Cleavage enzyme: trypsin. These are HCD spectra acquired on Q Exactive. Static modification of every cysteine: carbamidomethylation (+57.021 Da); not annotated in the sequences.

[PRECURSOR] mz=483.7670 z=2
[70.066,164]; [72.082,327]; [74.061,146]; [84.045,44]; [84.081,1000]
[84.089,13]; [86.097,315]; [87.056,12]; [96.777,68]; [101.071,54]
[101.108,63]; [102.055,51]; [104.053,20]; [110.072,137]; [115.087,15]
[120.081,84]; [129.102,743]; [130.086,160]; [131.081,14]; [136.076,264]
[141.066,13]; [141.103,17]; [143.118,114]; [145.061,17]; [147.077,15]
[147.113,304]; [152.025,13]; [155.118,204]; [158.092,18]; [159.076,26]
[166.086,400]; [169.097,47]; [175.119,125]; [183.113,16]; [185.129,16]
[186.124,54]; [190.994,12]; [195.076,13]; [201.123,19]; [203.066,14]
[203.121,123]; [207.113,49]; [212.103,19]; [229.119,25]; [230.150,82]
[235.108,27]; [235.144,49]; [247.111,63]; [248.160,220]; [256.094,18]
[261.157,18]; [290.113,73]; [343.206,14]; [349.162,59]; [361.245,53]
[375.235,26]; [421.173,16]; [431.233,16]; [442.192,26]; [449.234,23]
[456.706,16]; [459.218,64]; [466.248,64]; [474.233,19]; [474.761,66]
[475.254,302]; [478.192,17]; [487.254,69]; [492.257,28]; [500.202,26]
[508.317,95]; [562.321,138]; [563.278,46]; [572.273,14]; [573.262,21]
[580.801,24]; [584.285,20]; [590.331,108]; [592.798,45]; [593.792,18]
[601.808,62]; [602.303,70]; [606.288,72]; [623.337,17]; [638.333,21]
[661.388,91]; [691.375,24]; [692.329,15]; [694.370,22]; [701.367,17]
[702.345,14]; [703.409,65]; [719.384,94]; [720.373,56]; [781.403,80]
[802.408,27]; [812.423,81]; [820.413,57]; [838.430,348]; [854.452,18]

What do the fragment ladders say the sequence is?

The precursor ion (m/z 483.7670, charge 2+) has a neutral mass of 965.519 Da.

The y ladder begins at 19.018 (water plus a proton) and is read from the C-terminus:
y1 147.113: +128.095 = K
y2 248.160: +101.047 = T
y3 361.245: +113.085 = L/I
y4 508.317: +147.072 = F
y5 623.337: +115.020 = D
y6 694.370: +71.033 = A
y7 781.403: +87.033 = S
y8 838.430: +57.027 = G
Step from the final y ion to the whole peptide (MH+): 128.10 = K

Starting from a proton (1.007), the b series reads from the N-terminus:
b2 186.124: +185.117 = a gap consistent with G + K
b? 459.218: +273.094 = a gap consistent with S + W
b? 606.288: +147.070 = F
b? 719.384: +113.096 = L/I
b? 820.413: +101.029 = T
MH+ minus water minus the last b ion: 128.10 = K

The peptide that matches is KGSADFLTK, with a calculated mass of 965.518 Da. Telling L from I takes more than these masses.

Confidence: confident, 99%
Identified fragments: 147.113 -> y1 +K; 248.160 -> y2 +T; 361.245 -> y3 +L; 508.317 -> y4 +F; 623.337 -> y5 +D; 694.370 -> y6 +A; 781.403 -> y7 +S; 838.430 -> y8 +G; 186.124 -> b2 +KG; 459.218 -> b5 +SAD; 606.288 -> b6 +F; 719.384 -> b7 +L; 820.413 -> b8 +T; 129.102 -> y1-H2O; 130.086 -> y1-NH3; 230.150 -> y2-H2O; 169.097 -> b2-NH3; 442.192 -> b5-NH3; 701.367 -> b7-H2O; 702.345 -> b7-NH3; 802.408 -> b8-H2O; 101.108 -> a1; 691.375 -> a7; 474.761 -> p-H2O++; 475.254 -> p-NH3++; 421.173 -> SADF internal; 74.061 -> immonium T; 84.081 -> immonium K-NH3; 86.097 -> immonium L/I; 120.081 -> immonium F